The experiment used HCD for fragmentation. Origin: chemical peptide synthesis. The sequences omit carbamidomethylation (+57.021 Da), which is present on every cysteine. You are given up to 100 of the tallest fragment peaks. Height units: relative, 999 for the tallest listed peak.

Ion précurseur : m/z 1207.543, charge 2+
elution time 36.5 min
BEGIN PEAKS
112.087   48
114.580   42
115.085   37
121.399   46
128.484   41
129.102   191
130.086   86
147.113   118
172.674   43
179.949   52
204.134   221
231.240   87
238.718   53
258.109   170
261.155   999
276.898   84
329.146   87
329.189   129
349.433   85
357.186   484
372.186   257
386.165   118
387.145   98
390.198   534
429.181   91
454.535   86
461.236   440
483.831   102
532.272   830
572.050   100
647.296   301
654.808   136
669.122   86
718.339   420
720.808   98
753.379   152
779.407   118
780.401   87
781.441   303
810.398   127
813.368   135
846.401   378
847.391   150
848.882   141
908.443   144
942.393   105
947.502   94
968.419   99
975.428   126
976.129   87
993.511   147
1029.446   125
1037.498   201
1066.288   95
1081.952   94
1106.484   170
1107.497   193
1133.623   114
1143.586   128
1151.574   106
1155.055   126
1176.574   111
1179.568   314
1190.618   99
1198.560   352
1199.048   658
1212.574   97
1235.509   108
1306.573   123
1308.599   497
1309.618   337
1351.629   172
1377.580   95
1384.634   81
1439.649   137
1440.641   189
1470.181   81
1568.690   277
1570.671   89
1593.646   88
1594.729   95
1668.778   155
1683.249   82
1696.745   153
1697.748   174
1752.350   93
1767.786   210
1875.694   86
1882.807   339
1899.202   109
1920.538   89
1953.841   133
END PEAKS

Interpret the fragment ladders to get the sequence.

Taking the precursor at m/z 1207.543 with its charge of 2+, we get a neutral mass of 2413.071 Da.

y series, C-terminal residue first, counted from water plus a proton (19.018):
y1 147.113: +128.095 = K
y2 204.134: +57.021 = G
y3 261.155: +57.021 = G
y4 390.198: +129.043 = E
y5 461.236: +71.038 = A
y6 532.272: +71.036 = A
y7 647.296: +115.024 = D
y8 718.339: +71.043 = A
y 846.401: +128.062 = a gap, perhaps Q, or A + G
y 975.428: +129.027 = E
y 1106.484: +131.056 = M
y 1235.509: +129.025 = E
y 1377.580: +142.071 = possibly A + A
Final y -> MH+: 1036.50 = residues not identified by this step

b ions, from the N-terminus, starting at a proton (1.007):
b 357.186: +356.179 = residues not identified by this step
b 779.407: +422.221 = residues not identified by this step
b 908.443: +129.036 = E
b 1037.498: +129.055 = E
b 1179.568: +142.070 = possibly A + A
b 1308.599: +129.031 = E
b 1439.649: +131.050 = M
b 1568.690: +129.041 = E
b 1696.745: +128.055 = a gap, perhaps Q, or A + G
b 1767.786: +71.041 = A
b 1882.807: +115.021 = D
b 1953.841: +71.034 = A

Reading, N- to C-terminus: <356.179><422.221>EE<142.070>EME<128.055>ADAAEGGK (unresolved stretches are given as masses).

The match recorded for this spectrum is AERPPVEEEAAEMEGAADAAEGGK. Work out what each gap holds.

The gap of 356.179 is AER, calculated 356.181.
The gap of 422.221 is PPVE, calculated 422.217.
The gap of 142.070 is AA, calculated 142.074.
The gap of 128.055 is GA, calculated 128.059.
Its calculated mass is 2413.070 Da, and the precursor gives 2413.071.

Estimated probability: 99%
Assigned peaks: imm(R-NH3) (112.087), y1-H2O (129.102), y1-NH3 (130.086), y1 (147.113), y2 (204.134), int(EGA) (258.109), y3 (261.155), int(EGAA) (329.146), a3 (329.189), b3 (357.186), y4-H2O (372.186), y4 (390.198), y5 (461.236), y6 (532.272), y7 (647.296), b12 2+ (654.808), y8 (718.339), b7 (779.407), b15 2+ (813.368), y10 (846.401), b16 2+ (848.882), b8 (908.443), b19-H2O 2+ (968.419), y11 (975.428), y21 2+ (1029.446), b9 (1037.498), y12 (1106.484), y22 2+ (1107.497), a11 (1151.574), b11 (1179.568), p-H2O 2+ (1198.560), p-NH3 2+ (1199.048), y13 (1235.509), y14 (1306.573), b12 (1308.599), y15 (1377.580), b13 (1439.649), b13 isotope (1440.641), b14 (1568.690), b16 (1696.745), b16 isotope (1697.748), b17 (1767.786), b18 (1882.807), b19 (1953.841)